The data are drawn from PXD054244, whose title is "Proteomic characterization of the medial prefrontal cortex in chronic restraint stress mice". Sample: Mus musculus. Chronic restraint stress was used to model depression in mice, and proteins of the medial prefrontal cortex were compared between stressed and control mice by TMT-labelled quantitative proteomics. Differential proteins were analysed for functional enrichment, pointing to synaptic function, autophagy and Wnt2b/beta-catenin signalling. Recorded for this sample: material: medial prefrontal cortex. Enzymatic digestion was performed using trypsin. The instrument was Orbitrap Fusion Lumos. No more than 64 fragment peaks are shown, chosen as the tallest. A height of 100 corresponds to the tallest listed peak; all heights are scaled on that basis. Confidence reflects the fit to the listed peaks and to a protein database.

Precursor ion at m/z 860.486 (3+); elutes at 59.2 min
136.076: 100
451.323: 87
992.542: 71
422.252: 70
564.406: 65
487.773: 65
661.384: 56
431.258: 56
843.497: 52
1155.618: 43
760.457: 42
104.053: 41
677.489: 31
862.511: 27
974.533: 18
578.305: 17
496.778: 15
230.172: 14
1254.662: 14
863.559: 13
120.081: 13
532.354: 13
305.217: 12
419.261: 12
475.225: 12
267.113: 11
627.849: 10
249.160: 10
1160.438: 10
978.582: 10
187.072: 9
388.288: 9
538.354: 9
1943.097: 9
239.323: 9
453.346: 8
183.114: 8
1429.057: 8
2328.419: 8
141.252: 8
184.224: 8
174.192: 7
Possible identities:
1) (tmtpro)-NIEVTMYVLYADGEILK(tmtpro)	99%
Modifications: a TMTpro tag on the N-terminus and a TMTpro tag on K17 | Formula: C106[13C]14H193N21[15N]4O34S | Intensity explained: 61% | Bonds covered: 11 of 16 | From protein: Dedicator of cytokinesis protein 3 (Dock3, Q8CIQ7) | Organism: Mus musculus | Neutral mass: 2578.436 Da
Interpreted peaks:
| m/z | ion |
|---|---|
| 136.076 | Imm-Y |
| 451.323 | y1 |
| 992.542 | b6 |
| 564.406 | y2 |
| 661.384 | b3 |
| 843.497 | b5-H2O |
| 1155.618 | b7 |
| 760.457 | b4 |
| 104.053 | Imm-M |
| 677.489 | y3 |
| 974.533 | b6-H2O |
| 1254.662 | b8 |
| 863.559 | y5 |
| 305.217 | cleaved tag |
| 419.261 | b1 |
| 978.582 | y6 |
| 187.072 | AD internal |